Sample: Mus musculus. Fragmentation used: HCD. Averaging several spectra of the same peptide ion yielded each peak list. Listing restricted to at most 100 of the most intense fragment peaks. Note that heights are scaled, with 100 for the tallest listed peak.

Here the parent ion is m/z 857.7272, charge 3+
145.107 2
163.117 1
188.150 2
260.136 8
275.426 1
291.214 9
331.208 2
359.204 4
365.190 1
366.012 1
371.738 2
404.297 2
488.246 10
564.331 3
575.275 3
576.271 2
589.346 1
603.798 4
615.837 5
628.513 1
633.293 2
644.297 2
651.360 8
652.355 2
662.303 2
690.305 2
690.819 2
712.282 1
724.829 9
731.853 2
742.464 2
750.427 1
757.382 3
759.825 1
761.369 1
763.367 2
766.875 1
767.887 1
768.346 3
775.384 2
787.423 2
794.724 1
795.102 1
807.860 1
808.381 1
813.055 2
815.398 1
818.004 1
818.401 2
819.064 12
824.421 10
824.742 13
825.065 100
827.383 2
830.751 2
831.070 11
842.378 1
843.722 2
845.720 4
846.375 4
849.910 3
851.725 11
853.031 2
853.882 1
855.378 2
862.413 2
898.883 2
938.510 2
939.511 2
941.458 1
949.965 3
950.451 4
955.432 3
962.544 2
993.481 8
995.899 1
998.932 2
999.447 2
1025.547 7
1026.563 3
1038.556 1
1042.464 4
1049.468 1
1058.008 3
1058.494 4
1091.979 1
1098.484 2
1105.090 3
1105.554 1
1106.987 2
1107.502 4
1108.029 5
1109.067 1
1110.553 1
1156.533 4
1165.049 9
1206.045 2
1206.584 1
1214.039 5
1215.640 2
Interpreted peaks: 291.214 y1+, 404.297 y2+, 564.331 y3+, 651.360 y4+, 750.427 y5+, 938.510 y7+, 1025.547 y8+, 731.853 y11++, 855.378 y13++, 898.883 y14++, 955.432 y15++, 998.932 y16++, 1042.464 y17++, 1106.987 y18++, 1156.533 y19++, 260.136 b1+, 359.204 b2+, 488.246 b3+, 575.275 b4+, 662.303 b5+, 775.384 b6+, 862.413 b7+, 633.293 b10++, 690.305 b11++, 846.375 y13-H2O++, 849.910 y14-H3PO4++, 949.965 y16-H3PO4++, 993.481 y17-H3PO4++, 1058.008 y18-H3PO4++, 1098.484 y18-NH3++, 1107.502 y19-H3PO4++, 644.297 b5-H2O+, 757.382 b6-H2O+, 724.829 b12-H3PO4++, 768.346 b13-H3PO4++, 995.899 b17-NH3++, 1091.979 b19-H3PO4++, 331.208 a2+, 825.065 precursor-H3PO4+++, 851.725 precursor-H2O+++, 145.107 whole tag, 576.271 b4+ isotope, 652.355 y4+ isotope, 690.819 b11++ isotope, 939.511 y7+ isotope, 950.451 y16-H3PO4++ isotope, 999.447 y16++ isotope, 1026.563 y8+ isotope, 1058.494 y18-H3PO4++ isotope
Interpretation: [+144.1021]-DVESSLSSC[+57.0215]RNS[+79.9663]SSTVSC[+57.0215]LK[+144.1021]
Reliability: likely
Also possible: [+144.1021]-DVESSLSS[+79.9663]C[+57.0215]RNSSSTVSC[+57.0215]LK[+144.1021] (unlikely)
The fragments leave the site open.
Protein match: Phospholipid-transporting ATPase ABCA1 (Abca1, P41233)
Taxon: Mus musculus